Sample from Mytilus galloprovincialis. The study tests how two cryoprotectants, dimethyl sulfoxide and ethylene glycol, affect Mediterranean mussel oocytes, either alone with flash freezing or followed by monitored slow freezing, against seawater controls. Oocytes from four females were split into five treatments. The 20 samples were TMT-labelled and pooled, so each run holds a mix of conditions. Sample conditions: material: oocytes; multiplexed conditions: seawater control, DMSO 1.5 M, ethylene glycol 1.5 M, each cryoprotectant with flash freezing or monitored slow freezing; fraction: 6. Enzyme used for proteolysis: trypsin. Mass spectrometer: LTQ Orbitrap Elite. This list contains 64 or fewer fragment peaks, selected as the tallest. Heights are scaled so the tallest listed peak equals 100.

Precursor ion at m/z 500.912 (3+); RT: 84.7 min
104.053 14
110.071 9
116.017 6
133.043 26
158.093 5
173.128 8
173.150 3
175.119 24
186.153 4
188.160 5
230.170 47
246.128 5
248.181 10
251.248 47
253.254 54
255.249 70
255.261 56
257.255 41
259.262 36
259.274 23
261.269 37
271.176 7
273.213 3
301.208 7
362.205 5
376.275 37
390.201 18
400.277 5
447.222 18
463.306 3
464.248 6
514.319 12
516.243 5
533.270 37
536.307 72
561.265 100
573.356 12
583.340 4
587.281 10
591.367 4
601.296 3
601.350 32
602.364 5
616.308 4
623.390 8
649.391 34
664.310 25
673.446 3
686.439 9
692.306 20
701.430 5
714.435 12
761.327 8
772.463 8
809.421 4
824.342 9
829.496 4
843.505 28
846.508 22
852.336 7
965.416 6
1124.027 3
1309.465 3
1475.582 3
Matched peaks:
y1 +K[TMT6plex] 376.275
y2 +C[Carbamidomethyl] 536.307
y3 +L 649.391
y4 +C[Carbamidomethyl] 809.421
b1 +[TMT6plex]-C[Carbamidomethyl] 390.201
b2 +G 447.222
b3 +N 561.265
b4 +M 692.306
b5 +C[Carbamidomethyl] 852.336
b6 +L 965.416
a1 362.205
a3 533.270
a4 664.310
a5 824.342
M immonium 104.053
C(cam) immonium 133.043
cleaved tag 230.170
Proposed peptides:
- [TMT6plex]-C[Carbamidomethyl]GNMC[Carbamidomethyl]LC[Carbamidomethyl]K[TMT6plex], very strong
Modified residues: a TMT 6/10/11-plex tag on the N-terminus, carbamidomethylation on C1, carbamidomethylation on C5, carbamidomethylation on C7 and a TMT 6/10/11-plex tag on K8; Chemical formula: C54[13C]8H107N15[15N]2O17S4; Theoretical neutral mass: 1499.7123 Da; Intensity explained: 41%; Bonds covered: 7 of 7; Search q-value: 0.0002; Protein: Uncharacterized protein (MGAL_10B060702, A0A8B6BUM0); Location: 33-40; Observed mass: 1499.714 Da